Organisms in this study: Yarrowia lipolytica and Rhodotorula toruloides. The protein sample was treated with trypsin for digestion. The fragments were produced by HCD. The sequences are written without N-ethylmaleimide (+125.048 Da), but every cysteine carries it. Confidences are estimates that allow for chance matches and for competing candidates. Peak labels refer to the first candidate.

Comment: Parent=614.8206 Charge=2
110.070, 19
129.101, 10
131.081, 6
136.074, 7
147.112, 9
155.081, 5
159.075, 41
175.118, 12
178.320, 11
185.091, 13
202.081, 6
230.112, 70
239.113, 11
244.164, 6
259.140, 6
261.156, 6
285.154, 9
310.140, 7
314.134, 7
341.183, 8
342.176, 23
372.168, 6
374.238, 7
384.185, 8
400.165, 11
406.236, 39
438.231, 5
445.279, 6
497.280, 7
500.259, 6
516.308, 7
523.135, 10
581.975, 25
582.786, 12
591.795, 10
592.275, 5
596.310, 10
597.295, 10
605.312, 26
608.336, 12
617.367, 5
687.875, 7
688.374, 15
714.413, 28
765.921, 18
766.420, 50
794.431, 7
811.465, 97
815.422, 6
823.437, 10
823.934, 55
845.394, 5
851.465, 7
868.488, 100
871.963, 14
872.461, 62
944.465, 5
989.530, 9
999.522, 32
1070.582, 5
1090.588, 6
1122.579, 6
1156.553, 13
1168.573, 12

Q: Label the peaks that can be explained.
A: [(868.488, "y9"), (811.465, "y8"), (230.112, "b3"), (159.075, "b2"), (406.236, "y8(2+)"), (999.522, "y10"), (714.413, "y7"), (400.165, "b5-18"), (129.101, "y1-18"), (147.112, "y1"), (341.183, "int PTAA"), (374.238, "y3"), (794.431, "y8-17"), (851.465, "y9-17"), (516.308, "y5"), (261.156, "y2"), (500.259, "y10(2+)"), (445.279, "y4"), (131.081, "a2"), (1070.582, "y11"), (155.081, "int GP"), (617.367, "y6"), (438.231, "int PPTAA")]

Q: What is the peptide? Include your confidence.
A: TGAMGPPTAALNK
Estimated confidence: 99%

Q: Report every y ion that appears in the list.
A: y1, y2, y3, y4, y5, y6, y7, y8, y9, y10 and y11.

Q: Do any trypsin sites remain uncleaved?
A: Missed cleavages: none.

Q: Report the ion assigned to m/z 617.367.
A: Ion y6 is the peak at m/z 617.367: the last 6 residues (TAALNK), charge 1+.

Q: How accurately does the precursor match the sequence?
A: The calculated m/z is 614.8214, so the error is -1.2 ppm.